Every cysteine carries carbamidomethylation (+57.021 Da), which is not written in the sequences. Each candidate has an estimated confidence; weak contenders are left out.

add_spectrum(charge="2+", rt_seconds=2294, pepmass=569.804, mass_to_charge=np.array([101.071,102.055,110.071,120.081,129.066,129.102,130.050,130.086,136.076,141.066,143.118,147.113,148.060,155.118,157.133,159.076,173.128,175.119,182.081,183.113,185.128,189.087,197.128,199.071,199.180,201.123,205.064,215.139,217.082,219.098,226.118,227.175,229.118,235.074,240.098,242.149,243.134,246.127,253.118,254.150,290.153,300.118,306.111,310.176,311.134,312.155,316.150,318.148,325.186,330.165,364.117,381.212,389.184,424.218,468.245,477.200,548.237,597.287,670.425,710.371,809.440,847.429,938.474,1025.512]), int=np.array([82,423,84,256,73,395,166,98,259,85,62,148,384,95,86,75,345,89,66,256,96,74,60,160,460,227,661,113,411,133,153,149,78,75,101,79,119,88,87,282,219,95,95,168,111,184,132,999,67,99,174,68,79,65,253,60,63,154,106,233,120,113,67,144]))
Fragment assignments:
  147.113 y(1) +K
  310.176 y(2) +Y
  381.212 y(3) +A
  468.245 y(4) +S
  597.287 y(5) +E
  710.371 y(6) +I
  809.440 y(7) +V
  938.474 y(8) +E
  1025.512 y(9) +S
  201.123 b(2) +LS
  330.165 b(3) +E
  129.102 y(1)-H2O
  130.086 y(1)-NH3
  183.113 b(2)-H2O
  312.155 b(3)-H2O
  173.128 a(2)
  316.150 int(SEV)
  102.055 immonium E
  136.076 immonium Y
Possible identities:
#1 LSEVIESAYK - very high, 99%
Chemical formula: C51H83N11O18
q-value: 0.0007
Precursor neutral mass: 1137.593 Da
Cleavage: one end was not made by the enzyme

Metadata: The sample was taken from Synechococcus elongatus PCC 7942 = FACHB-805. Conditions of this sample: strain: PCC 7942; material: isolated thylakoid membranes; genotype: wild type; medium: BG11; treatment: growth light (40 µmol photons m-2 s-1); time: 14 days. Protease used: trypsin. Acquisition instrument: Q Exactive.